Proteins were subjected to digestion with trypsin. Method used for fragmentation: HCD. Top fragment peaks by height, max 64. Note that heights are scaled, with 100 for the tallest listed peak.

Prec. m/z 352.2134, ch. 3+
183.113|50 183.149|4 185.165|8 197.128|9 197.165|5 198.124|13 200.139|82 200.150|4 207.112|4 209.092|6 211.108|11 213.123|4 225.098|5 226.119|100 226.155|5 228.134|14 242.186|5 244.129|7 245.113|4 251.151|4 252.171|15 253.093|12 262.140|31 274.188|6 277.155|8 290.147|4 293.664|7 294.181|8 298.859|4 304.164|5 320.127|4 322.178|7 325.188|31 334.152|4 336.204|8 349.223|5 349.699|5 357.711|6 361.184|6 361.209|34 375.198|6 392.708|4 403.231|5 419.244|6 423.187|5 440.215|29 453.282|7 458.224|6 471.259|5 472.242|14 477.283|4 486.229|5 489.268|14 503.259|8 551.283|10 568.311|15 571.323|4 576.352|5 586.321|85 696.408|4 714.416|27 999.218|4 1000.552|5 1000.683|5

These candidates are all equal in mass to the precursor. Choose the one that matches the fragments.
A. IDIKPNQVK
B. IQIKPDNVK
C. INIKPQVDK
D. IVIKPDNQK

Best fit: C

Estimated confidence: 99%
Identified fragments:
ion	m/z
int PQ-CO	198.124
a2	200.139
b2-NH3	211.108
int PQ	226.119
b4-H2O++	226.155
b2	228.134
int IK	242.186
y2-H2O	244.129
y2-NH3	245.113
y2	262.140
y5++	293.664
int PQV	325.188
y6++	357.711
y3	361.209
int PQVD	440.215
int NIKP	453.282
y4-H2O	471.259
y4-NH3	472.242
y4	489.268
y5-H2O	568.311
y5	586.321
y6-H2O	696.408
y6	714.416